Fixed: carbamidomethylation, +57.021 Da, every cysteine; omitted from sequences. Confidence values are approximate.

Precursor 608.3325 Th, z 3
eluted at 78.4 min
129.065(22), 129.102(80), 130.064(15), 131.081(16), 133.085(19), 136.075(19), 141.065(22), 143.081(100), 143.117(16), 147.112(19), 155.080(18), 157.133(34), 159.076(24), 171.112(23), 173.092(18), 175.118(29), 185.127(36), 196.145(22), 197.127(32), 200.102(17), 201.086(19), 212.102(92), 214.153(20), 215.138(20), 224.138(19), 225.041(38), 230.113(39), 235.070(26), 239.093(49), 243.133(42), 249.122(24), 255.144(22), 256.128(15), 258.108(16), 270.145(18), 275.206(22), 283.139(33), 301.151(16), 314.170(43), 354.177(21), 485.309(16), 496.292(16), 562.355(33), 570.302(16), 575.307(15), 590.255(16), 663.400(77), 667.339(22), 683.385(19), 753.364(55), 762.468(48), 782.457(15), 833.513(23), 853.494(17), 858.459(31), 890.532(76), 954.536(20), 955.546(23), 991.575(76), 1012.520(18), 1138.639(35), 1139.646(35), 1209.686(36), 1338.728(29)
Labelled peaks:
129.102,y1-H2O
143.081,b2
147.112,y1
200.102,b3
212.102,internal AGT-H2O
230.113,internal AGT
275.206,y2
283.139,b4-H2O
301.151,b4
314.170,internal ALE
354.177,b5-H2O
496.292,y10^2+
562.355,y5
663.400,y6
667.339,b8-H2O
762.468,y7
833.513,y8
890.532,y9
991.575,y10
1138.639,y11
1139.646,y11 iso1
1209.686,y12
1338.728,y13
What it could be:
  AAGTALEAFTGAVTSSLKK	very high, 99%
PTMs: none | Molecular formula: C80H135N21O27 | Intensity explained: 51% | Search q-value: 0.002 | Precursor neutral mass: 1821.976 Da

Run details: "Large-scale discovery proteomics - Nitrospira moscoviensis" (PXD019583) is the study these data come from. The specimen is from Nitrospira moscoviensis. Sample conditions: run type: fraction series; strain: M-1; genome: NZ_CP011801.1; material: cells; medium: NOB mineral salts medium with nitrite; setting: membrane bioreactor, steady state; extract: soluble protein fraction, high pH reversed-phase fractionated; fraction: high pH fraction 7. Protein digestion was performed with trypsin. The measurements were made on Q Exactive.